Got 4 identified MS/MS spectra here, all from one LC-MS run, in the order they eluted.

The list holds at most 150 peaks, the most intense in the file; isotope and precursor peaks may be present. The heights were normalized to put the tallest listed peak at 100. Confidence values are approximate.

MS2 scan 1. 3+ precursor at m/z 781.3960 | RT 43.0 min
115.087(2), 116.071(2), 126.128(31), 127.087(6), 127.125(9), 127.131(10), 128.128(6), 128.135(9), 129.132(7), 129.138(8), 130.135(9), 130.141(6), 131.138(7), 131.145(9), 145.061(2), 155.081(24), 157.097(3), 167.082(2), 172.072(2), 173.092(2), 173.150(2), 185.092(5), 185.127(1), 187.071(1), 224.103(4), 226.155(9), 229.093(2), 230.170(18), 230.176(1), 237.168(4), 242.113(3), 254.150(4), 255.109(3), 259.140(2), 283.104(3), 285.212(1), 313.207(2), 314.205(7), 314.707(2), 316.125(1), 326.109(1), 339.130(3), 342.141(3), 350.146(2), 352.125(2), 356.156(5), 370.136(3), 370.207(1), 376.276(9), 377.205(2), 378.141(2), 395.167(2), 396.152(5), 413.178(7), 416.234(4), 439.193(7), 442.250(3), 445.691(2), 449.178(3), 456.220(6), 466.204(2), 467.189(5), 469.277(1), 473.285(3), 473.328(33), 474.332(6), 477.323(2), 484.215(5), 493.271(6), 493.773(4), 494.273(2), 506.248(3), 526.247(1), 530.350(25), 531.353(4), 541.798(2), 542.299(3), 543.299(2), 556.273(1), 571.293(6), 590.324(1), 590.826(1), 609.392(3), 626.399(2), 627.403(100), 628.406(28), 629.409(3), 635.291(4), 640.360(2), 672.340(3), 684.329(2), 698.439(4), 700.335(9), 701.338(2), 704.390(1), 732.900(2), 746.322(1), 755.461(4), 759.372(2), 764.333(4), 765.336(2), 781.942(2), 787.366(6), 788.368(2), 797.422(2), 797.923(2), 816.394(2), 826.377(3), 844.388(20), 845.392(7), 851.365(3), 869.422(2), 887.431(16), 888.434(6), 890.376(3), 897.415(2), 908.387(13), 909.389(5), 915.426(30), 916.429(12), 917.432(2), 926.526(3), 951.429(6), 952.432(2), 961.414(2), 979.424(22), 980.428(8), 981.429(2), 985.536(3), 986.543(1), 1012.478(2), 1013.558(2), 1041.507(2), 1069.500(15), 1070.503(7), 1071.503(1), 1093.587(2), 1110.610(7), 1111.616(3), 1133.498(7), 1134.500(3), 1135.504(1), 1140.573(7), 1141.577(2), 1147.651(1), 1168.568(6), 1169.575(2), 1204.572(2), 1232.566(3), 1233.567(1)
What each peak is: {"627.403": "y4+", "473.328": "y2+", "126.128": "tag reporter", "915.426": "b7-CH4SO+", "628.406": "y4+ isotope", "530.350": "y3+", "155.081": "internal-PG", "979.424": "b7+", "844.388": "b6-CH4SO+", "230.170": "tag ion", "1069.500": "b9-CH4SO+", "908.387": "b6+", "916.429": "b7-CH4SO+ isotope", "127.131": "tag reporter", "376.276": "y1+", "127.125": "tag reporter", "700.335": "b4-CH4SO+", "131.145": "tag reporter", "128.135": "tag reporter", "130.135": "tag reporter", "129.138": "tag reporter", "980.428": "b7+ isotope", "845.392": "b6-CH4SO+ isotope", "1110.610": "y10+", "1133.498": "b9+", "314.205": "y4++", "129.132": "tag reporter", "131.138": "tag reporter", "1070.503": "b9-CH4SO+ isotope", "413.178": "internal-PSGNG", "474.332": "y2+ isotope", "128.128": "tag reporter", "787.366": "b5-CH4SO+", "951.429": "a7+", "571.293": "b3-CH4SO+", "1168.568": "b10-CH4SO+", "127.087": "internal-PG-CO", "130.141": "tag reporter", "484.215": "internal-PSGNGA", "185.092": "internal-PS", "909.389": "b6+ isotope", "356.156": "internal-PSGN", "531.353": "y3+ isotope", "237.168": "y2++", "635.291": "b3+", "254.150": "internal-PGV", "224.103": "internal-PSG-H2O", "764.333": "b4+", "755.461": "y6+", "698.439": "y5+", "442.250": "b2-CH4SO+", "1111.616": "y10+ isotope", "157.097": "internal-GV", "506.248": "b2+", "1232.566": "b10+", "851.365": "b5+", "242.113": "internal-PSG", "629.409": "y4+ 2nd isotope", "1134.500": "b9+ isotope", "609.392": "y4-H2O+", "926.526": "y8+", "890.376": "b6-H2O+", "961.414": "b7-H2O+", "377.205": "b1+", "1169.575": "b10-CH4SO+ isotope", "229.093": "internal-GNG", "952.432": "a7+ isotope", "701.338": "b4-CH4SO+ isotope", "1204.572": "a10+", "981.429": "b7+ 2nd isotope", "167.082": "internal-PS-H2O", "788.368": "b5-CH4SO+ isotope", "1093.587": "y10-NH3+", "1013.558": "y9+", "145.061": "internal-SG", "172.072": "internal-GN", "1012.478": "b8-CH4SO+", "917.432": "b7-CH4SO+ 2nd isotope", "314.707": "y4++ isotope", "765.336": "b4+ isotope", "316.125": "internal-SGNG", "1233.567": "b10+ isotope", "1135.504": "b9+ 2nd isotope", "746.322": "b4-H2O+", "1071.503": "b9-CH4SO+ 2nd isotope"}
Suggested sequence: [TMT6plex]-M[Oxidation]EEESGAPGVPSGNGAPGPK[TMT6plex]
Confidence: 99%
Close rivals: none
PTMs: a TMT 6/10/11-plex tag on the N-terminus, oxidation on M1 and a TMT 6/10/11-plex tag on K20
Error: +1.5 ppm
Intensity explained: 79%
Species: Homo sapiens
Observed mass: 2341.166 Da

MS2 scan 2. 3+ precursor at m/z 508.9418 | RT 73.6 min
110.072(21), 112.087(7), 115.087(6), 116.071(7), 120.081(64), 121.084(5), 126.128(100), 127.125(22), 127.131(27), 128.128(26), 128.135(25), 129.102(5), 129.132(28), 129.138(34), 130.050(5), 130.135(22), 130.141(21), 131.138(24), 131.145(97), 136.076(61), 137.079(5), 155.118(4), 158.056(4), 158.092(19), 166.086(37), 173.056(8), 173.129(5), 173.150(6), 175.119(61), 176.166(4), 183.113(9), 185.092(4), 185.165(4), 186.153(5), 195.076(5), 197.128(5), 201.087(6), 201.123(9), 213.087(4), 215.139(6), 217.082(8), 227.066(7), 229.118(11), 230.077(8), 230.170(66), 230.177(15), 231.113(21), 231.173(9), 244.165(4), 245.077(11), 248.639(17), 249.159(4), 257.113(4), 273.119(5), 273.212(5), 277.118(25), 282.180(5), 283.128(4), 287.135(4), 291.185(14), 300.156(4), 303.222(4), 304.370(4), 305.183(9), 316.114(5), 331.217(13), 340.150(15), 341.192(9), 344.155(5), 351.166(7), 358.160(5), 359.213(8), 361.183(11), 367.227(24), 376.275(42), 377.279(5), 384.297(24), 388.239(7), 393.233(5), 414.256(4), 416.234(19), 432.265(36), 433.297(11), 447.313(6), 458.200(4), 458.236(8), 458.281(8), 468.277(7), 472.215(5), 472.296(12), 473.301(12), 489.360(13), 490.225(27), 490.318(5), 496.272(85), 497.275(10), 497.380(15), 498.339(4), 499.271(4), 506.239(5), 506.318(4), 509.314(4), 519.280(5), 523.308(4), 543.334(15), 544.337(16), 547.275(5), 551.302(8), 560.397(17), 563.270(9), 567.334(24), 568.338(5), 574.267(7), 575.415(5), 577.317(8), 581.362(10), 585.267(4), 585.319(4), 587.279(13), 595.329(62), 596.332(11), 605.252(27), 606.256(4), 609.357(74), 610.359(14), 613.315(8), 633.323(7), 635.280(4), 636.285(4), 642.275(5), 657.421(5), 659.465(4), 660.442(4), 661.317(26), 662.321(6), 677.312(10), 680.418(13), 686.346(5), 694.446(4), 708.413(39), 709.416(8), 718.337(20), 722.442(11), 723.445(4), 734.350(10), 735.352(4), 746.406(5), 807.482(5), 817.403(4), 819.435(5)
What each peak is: {"126.128": "tag reporter", "131.145": "tag reporter", "230.170": "tag ion", "595.329": "b3+", "136.076": "imm Y", "175.119": "y1+", "708.413": "b4+", "432.265": "b2+", "129.138": "tag reporter", "129.132": "tag reporter", "490.225": "y4+", "127.131": "tag reporter", "605.252": "y5+", "128.128": "tag reporter", "128.135": "tag reporter", "567.334": "a3+", "131.138": "tag reporter", "130.135": "tag reporter", "127.125": "tag reporter", "130.141": "tag reporter", "718.337": "y6+", "158.092": "y1-NH3+", "340.150": "internal-LDE-H2O", "331.217": "b1+", "680.418": "a4+", "361.183": "y3+", "596.332": "b3+ isotope", "231.173": "tag ion isotope", "577.317": "b3-H2O+", "709.416": "b4+ isotope", "112.087": "imm R-NH3", "472.215": "y4-H2O+", "547.275": "y9++", "316.114": "internal-DEA", "344.155": "y3-NH3+", "568.338": "a3+ isotope", "807.482": "b5+", "137.079": "imm Y isotope", "358.160": "internal-LDE", "273.119": "y2-NH3+", "414.256": "b2-H2O+", "817.403": "y7+", "606.256": "y5+ isotope", "303.222": "a1+"}
Suggested sequence: [TMT6plex]-TTYLVLDEADR
Confidence: 99%
Close rivals: none
PTMs: a TMT 6/10/11-plex tag on the N-terminus
Error: +0.1 ppm
Intensity explained: 48%
Species: Homo sapiens
Observed mass: 1523.804 Da

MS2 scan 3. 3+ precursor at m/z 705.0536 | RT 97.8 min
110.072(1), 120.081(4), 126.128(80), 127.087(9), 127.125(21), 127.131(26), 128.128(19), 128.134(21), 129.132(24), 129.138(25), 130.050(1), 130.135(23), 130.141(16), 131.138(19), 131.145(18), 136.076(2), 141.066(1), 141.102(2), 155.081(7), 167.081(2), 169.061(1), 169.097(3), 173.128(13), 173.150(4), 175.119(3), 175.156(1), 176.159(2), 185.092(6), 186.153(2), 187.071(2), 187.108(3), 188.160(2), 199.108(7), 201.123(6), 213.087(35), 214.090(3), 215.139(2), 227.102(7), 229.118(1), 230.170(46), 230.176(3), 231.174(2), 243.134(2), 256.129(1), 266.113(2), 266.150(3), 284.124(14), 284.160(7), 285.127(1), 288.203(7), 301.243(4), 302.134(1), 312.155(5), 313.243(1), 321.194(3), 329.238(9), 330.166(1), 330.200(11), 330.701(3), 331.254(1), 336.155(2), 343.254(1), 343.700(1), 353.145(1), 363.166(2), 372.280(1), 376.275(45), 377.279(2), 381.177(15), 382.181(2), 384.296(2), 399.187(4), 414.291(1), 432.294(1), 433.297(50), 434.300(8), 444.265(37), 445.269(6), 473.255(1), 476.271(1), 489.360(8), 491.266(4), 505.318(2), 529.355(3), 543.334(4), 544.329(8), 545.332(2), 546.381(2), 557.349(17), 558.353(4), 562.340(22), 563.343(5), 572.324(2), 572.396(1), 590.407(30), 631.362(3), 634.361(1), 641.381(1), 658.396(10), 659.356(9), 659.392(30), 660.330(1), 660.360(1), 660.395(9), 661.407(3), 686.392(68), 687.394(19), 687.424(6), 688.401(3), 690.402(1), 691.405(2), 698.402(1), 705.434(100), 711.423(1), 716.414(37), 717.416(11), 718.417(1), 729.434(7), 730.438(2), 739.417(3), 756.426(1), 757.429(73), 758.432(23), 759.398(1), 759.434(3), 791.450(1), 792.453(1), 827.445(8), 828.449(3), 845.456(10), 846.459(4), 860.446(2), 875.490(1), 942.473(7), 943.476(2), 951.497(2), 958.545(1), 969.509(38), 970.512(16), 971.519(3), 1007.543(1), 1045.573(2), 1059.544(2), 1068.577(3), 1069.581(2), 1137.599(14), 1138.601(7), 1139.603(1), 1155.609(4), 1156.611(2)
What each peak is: {"126.128": "tag reporter", "757.429": "b5+", "686.392": "b4+", "433.297": "y2+", "230.170": "tag ion", "376.275": "y1+", "969.509": "b7+", "716.414": "y5+", "444.265": "b2+", "213.087": "internal-PD", "659.392": "y4+", "127.131": "tag reporter", "129.138": "tag reporter", "129.132": "tag reporter", "130.135": "tag reporter", "758.432": "b5+ isotope", "562.340": "y3+", "127.125": "tag reporter", "128.134": "tag reporter", "128.128": "tag reporter", "687.394": "b4+ isotope", "131.138": "tag reporter", "131.145": "tag reporter", "557.349": "b3+", "130.141": "tag reporter", "970.512": "b7+ isotope", "1137.599": "b9-H2O+", "284.124": "internal-APD", "173.128": "internal-SL-CO", "330.200": "y4++", "717.416": "y5+ isotope", "845.456": "y6+", "658.396": "a4+", "127.087": "internal-GP-CO", "329.238": "b1+", "660.395": "y4+ isotope", "544.329": "y3-H2O+", "434.300": "y2+ isotope", "827.445": "y6-H2O+", "199.108": "internal-PE-CO", "155.081": "internal-GP", "227.102": "internal-PE", "729.434": "a5+", "1138.601": "b9-H2O+ isotope", "201.123": "internal-SL", "185.092": "internal-PD-CO", "445.269": "b2+ isotope", "312.155": "internal-PDV", "563.343": "y3+ isotope", "301.243": "a1+", "846.459": "y6+ isotope", "1155.609": "b9+", "399.187": "internal-PDVS", "558.353": "b3+ isotope", "759.434": "b5+ 2nd isotope", "1068.577": "b8+", "187.108": "internal-VS", "321.194": "y4-H2O++", "688.401": "b4+ 2nd isotope", "214.090": "internal-PD isotope", "330.701": "y4++ isotope", "971.519": "b7+ 2nd isotope", "169.097": "internal-AP", "529.355": "a3+", "739.417": "b5-H2O+", "828.449": "y6-H2O+ isotope", "243.134": "internal-IE", "141.102": "internal-AP-CO", "377.279": "y1+ isotope", "231.174": "tag ion isotope", "951.497": "b7-H2O+", "1156.611": "b9+ isotope", "730.438": "a5+ isotope", "187.071": "internal-EG", "215.139": "internal-IE-CO", "1069.581": "b8+ isotope", "545.332": "y3-H2O+ isotope", "1045.573": "y8+", "958.545": "y7+", "169.061": "internal-EG-H2O", "718.417": "y5+ 2nd isotope", "698.402": "y5-H2O+", "302.134": "internal-DVS", "641.381": "y4-H2O+", "330.166": "internal-SLE", "1139.603": "b9-H2O+ 2nd isotope", "229.118": "internal-DI", "285.127": "internal-APD isotope"}
Suggested sequence: [TMT6plex]-VDIEAPDVSLEGPEGK[TMT6plex]
Confidence: 99%
Close rivals: none
PTMs: a TMT 6/10/11-plex tag on the N-terminus and a TMT 6/10/11-plex tag on K16
Error: +1.6 ppm
Intensity explained: 80%
Species: Homo sapiens
Observed mass: 2112.139 Da
Probably co-isolated: [TMT6plex]-SSSPAPADIAQTVQEDLR (3+), giving y1+ 175.119, y2+ 288.203, b3+ 491.266, b5+ 659.356, y5+ 660.330, y6+ 759.398, y7+ 860.446, b8+ 942.473, y9+ 1059.544

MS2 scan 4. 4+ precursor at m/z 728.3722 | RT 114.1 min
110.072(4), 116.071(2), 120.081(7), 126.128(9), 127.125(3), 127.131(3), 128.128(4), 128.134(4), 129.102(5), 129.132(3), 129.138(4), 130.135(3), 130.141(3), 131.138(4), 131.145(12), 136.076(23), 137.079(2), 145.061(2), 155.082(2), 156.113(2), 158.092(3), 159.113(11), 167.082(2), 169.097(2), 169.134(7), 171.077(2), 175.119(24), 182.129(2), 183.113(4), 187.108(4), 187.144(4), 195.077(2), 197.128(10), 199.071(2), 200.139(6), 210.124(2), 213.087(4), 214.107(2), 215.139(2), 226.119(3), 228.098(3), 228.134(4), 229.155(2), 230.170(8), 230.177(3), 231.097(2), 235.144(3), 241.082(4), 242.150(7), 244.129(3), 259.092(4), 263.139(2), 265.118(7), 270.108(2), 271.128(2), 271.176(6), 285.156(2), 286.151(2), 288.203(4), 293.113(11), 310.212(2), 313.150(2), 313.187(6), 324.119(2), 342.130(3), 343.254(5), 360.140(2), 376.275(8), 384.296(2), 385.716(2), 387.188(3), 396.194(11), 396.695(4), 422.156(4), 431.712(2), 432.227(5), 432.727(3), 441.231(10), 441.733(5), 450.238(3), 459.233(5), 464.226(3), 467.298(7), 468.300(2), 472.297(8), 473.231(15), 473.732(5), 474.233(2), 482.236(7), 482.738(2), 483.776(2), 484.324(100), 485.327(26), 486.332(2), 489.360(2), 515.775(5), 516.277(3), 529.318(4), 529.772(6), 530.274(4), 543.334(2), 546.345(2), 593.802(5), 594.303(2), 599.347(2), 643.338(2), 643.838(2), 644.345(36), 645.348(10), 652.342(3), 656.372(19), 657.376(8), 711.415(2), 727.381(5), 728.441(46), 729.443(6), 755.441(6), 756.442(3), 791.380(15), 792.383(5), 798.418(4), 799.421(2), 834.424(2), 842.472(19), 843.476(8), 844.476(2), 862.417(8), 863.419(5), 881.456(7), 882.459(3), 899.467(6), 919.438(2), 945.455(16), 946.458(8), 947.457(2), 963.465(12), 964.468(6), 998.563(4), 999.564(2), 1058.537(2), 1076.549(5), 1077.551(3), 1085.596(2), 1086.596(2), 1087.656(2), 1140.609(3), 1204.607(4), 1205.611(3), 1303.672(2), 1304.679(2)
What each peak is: {"484.324": "y4+", "644.345": "b4+", "485.327": "y4+ isotope", "175.119": "y1+", "136.076": "imm Y", "656.372": "y6+", "842.472": "y8+", "945.455": "b7-H2O+", "791.380": "b5+", "963.465": "b7+", "131.145": "tag reporter", "159.113": "internal-VS-CO", "293.113": "internal-YE", "645.348": "b4+ isotope", "197.128": "internal-PV", "126.128": "tag reporter", "657.376": "y6+ isotope", "230.170": "tag ion", "946.458": "b7-H2O+ isotope", "843.476": "y8+ isotope", "862.417": "b6+", "472.297": "b2+", "169.134": "internal-PV-CO", "467.298": "y4-NH3+", "265.118": "internal-YE-CO", "242.150": "internal-IQ", "200.139": "internal-QV-CO", "271.176": "y2-NH3+", "755.441": "y7+", "964.468": "b7+ isotope", "899.467": "b7-CH4SO+", "1076.549": "b8+", "343.254": "b1+", "792.383": "b5+ isotope", "863.419": "b6+ isotope", "727.381": "b5-CH4SO+", "187.108": "internal-VS", "128.128": "tag reporter", "213.087": "internal-DP", "187.144": "internal-TI-CO", "259.092": "internal-EE", "129.138": "tag reporter", "228.134": "internal-QV", "422.156": "internal-YEE", "998.563": "y10+", "798.418": "b6-CH4SO+", "529.318": "b3+", "241.082": "internal-EE-H2O", "288.203": "y2+", "1204.607": "b9+", "128.134": "tag reporter", "131.138": "tag reporter", "129.132": "tag reporter", "1205.611": "b9+ isotope", "130.135": "tag reporter", "127.131": "tag reporter", "127.125": "tag reporter", "244.129": "internal-SGV", "158.092": "y1-NH3+", "1077.551": "b8+ isotope", "342.130": "internal-EET-H2O", "130.141": "tag reporter", "1140.609": "b9-CH4SO+", "235.144": "internal-VY-CO", "756.442": "y7+ isotope", "226.119": "internal-SGV-H2O", "486.332": "y4+ 2nd isotope", "310.212": "internal-PVL", "1058.537": "b8-H2O+", "1085.596": "y11+", "599.347": "y5+", "844.476": "y8+ 2nd isotope", "231.097": "internal-ET", "263.139": "internal-VY", "270.108": "internal-GDP", "799.421": "b6-CH4SO+ isotope", "137.079": "imm Y isotope", "834.424": "a6+", "1086.596": "y11+ isotope", "360.140": "internal-EET", "468.300": "y4-NH3+ isotope", "1304.679": "b10+ isotope", "947.457": "b7-H2O+ 2nd isotope", "145.061": "internal-SG", "215.139": "internal-TI", "169.097": "internal-VS-H2O", "999.564": "y10+ isotope", "1303.672": "b10+"}
Suggested sequence: [TMT6plex]-LEGDM[Oxidation]ATIQVYEETSGVSVGDPVLR
Confidence: 99%
Close rivals: none
PTMs: a TMT 6/10/11-plex tag on the N-terminus and oxidation on M5
Error: +2.3 ppm
Intensity explained: 70%
Species: Homo sapiens
Observed mass: 2909.460 Da

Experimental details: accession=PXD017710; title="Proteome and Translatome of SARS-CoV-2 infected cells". Material from Homo sapiens was analysed. Recorded for this sample: run type: fraction series; material: cells; fraction: 2. Digestion enzyme: trypsin. For these measurements the instrument was Q Exactive HF and fragmentation was done by HCD.